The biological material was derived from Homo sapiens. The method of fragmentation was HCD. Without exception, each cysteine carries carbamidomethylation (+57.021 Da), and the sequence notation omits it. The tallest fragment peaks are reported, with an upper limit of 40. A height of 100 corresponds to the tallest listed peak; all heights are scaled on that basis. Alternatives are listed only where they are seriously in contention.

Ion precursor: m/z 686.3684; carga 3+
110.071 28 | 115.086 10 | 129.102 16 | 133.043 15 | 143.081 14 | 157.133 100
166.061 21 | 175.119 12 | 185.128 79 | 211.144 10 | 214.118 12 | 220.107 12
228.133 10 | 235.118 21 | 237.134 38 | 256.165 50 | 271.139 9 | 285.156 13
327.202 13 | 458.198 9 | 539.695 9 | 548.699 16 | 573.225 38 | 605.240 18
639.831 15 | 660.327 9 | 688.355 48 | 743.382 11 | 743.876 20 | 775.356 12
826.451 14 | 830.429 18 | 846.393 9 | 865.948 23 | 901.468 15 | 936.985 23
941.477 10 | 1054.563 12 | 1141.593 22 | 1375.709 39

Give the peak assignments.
[(110.071, "imm H"), (115.086, "int AA-CO"), (143.081, "int AA"), (157.133, "a2"), (175.119, "y1"), (185.128, "b2"), (214.118, "int AAA"), (228.133, "int VQ"), (235.118, "int PH"), (256.165, "b3"), (271.139, "int AAAG"), (285.156, "int GVQ"), (327.202, "b4"), (639.831, "y11^2"), (688.355, "y12^2"), (743.382, "y13-H2O^2"), (743.876, "y13-NH3^2"), (826.451, "y7"), (830.429, "y15^2"), (865.948, "y16^2"), (901.468, "y17^2"), (936.985, "y18^2"), (941.477, "y8"), (1054.563, "y9"), (1141.593, "y10"), (1375.709, "y12")]

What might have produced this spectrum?
ALAAAGVQPHSLDLSHNSLR
Confidence in the match: 99%

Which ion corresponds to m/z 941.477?
m/z 941.477, ion y8, the last 8 residues (DLSHNSLR), charge 1+.